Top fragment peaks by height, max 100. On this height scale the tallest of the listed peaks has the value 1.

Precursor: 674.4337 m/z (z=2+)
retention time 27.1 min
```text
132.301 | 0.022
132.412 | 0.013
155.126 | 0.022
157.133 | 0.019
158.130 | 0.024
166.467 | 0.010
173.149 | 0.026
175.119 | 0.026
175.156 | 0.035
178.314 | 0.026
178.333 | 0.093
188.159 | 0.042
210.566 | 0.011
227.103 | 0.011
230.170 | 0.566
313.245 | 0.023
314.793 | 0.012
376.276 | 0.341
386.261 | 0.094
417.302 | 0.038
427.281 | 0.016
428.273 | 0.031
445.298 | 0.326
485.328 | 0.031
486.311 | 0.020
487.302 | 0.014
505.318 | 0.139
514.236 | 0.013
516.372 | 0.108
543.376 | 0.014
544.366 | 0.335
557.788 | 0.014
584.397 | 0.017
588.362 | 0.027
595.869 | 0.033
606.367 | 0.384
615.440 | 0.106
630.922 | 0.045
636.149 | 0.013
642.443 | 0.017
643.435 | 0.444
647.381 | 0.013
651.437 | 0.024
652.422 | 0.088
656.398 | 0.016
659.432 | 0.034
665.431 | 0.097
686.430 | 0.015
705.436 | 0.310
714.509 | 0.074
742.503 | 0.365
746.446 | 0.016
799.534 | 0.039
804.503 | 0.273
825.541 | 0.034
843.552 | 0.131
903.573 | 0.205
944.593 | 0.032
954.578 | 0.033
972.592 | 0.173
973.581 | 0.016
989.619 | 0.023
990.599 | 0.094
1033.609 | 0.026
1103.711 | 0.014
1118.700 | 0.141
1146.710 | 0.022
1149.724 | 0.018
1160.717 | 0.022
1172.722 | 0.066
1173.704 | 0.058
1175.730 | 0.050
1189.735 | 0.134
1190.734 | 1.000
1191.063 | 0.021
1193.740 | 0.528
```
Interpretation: SK(tmt)VVVTEK(tmt) (99%)
Calculated mass: 1346.8539 Da | Share of listed intensity explained: 59% | Backbone bonds with an ion: 7 of 7 | Taxon: Homo sapiens | Neutral mass: 1346.853 Da
Matched peaks: y1 = 376.276, y2 = 505.318, y3 = 606.367, y4 = 705.436, y5 = 804.503, y6 = 903.573, y7++ = 630.922, b2 = 445.298, b3 = 544.366, b4 = 643.435, b5 = 742.503, b6 = 843.552, b7 = 972.592, y3-H2O = 588.362, b2-NH3 = 428.273, b6-H2O = 825.541, b7-H2O = 954.578, a2 = 417.302, a3 = 516.372, a4 = 615.440, a5 = 714.509, a7 = 944.593, parent-H2O++ = 665.431, intact tag = 230.170

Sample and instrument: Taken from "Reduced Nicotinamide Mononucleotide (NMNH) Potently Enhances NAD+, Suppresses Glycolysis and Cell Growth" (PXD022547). Sample: Homo sapiens. Recorded for this sample: material: cultured cells. The peptides result from digestion with trypsin. The instrument was Orbitrap Fusion Lumos, and the fragmentation method was HCD.